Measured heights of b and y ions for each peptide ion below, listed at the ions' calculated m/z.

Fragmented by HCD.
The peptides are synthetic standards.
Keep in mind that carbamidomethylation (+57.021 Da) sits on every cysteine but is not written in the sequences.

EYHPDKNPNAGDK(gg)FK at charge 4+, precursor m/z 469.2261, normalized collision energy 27
651.346[100][y4] 482.244[98][y12(3+)] 294.181[91][y2] 708.367[81][y5] 582.285[50][y14(3+)] 147.113[46][y1] 536.319[43][y3] 495.754[42][y8(2+)]
430.172[38][b3] 779.405[36][y6] 669.789[35][b12(2+)] 722.863[30][y12(2+)] 326.177[26][y4(2+)] 527.930[19][y13(3+)] 390.206[16][y6(2+)] 674.336[15][y11(2+)]
268.663[12][y3(2+)] 576.597[12][b14(3+)] 330.838[11][y8(3+)] 354.687[9][y5(2+)] 491.225[8][b8(2+)] 548.246[6][b9(2+)] 770.347[6][b6] 893.448[6][y7]
990.500[6][y8] 616.823[5][y10(2+)] 449.893[4][y11(3+)] 293.113[3][b2] 442.698[3][b7(2+)]

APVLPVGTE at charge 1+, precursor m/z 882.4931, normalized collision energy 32
502.251[100][y5] 268.166[49][b3] 381.250[25][b4] 615.335[19][y6] 169.097[12][b2] 306.130[8][y3] 478.302[6][b5] 577.371[6][b6]
148.060[5][y1] 405.198[4][y4] 634.392[3][b7] 249.108[2][y2]

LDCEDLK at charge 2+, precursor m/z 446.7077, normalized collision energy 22
779.324[100][y6] 664.297[91][y5] 229.118[42][b2] 260.197[40][y2] 633.218[21][b5] 147.113[9][y1] 504.266[9][y4] 332.652[7][y5(2+)]
389.149[7][b3] 375.224[5][y3] 390.166[4][y6(2+)] 518.192[4][b4] 746.303[2][b6]

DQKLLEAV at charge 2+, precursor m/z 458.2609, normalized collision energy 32
118.086[100][y1] 189.123[62][y2] 485.272[34][b4] 244.093[25][b2] 727.398[24][b6] 598.356[23][b5] 672.429[20][y6] 798.436[14][b7]
372.188[11][b3] 364.203[3][b6(2+)] 318.166[2][y3] 431.250[2][y4]

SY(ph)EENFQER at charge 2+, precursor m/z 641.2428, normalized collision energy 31
331.069[100][b2] 951.417[99][y7] 822.374[59][y6] 693.331[58][y5] 460.112[39][b3] 579.289[38][y4] 432.220[34][y3] 304.162[24][y2]
175.119[20][y1] 589.154[10][b4] 1194.446[5][y8] 850.266[4][b6] 703.197[2][b5]

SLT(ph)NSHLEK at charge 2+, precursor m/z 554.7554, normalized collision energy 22
908.387[100][y7] 201.123[96][b2] 454.697[95][y7(2+)] 147.113[72][y1] 727.373[72][y6] 962.398[72][b8] 276.155[68][y2] 833.355[48][b7]
389.239[45][y3] 613.330[43][y5] 382.137[33][b3] 511.239[28][y8(2+)] 526.298[27][y4] 720.271[26][b6] 481.703[7][b8(2+)]

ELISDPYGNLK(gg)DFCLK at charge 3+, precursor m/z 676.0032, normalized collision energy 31
734.866[100][y11(2+)] 243.134[21][b2] 835.896[19][y13(2+)] 682.323[15][y5] 1208.609[15][y9] 792.380[12][y12(2+)] 924.461[12][y6] 567.296[10][y4]
892.438[8][y14(2+)] 686.340[7][y10(2+)] 420.228[6][y3] 147.113[5][y1] 260.197[5][y2] 1037.545[5][y7] 1151.588[5][y8] 604.808[4][y9(2+)]
1371.673[4][y10] 519.276[3][y7(2+)] 356.218[2][b3] 462.734[2][y6(2+)] 576.298[2][y8(2+)] 818.393[2][b7] 989.457[2][b9] 1468.725[2][y11]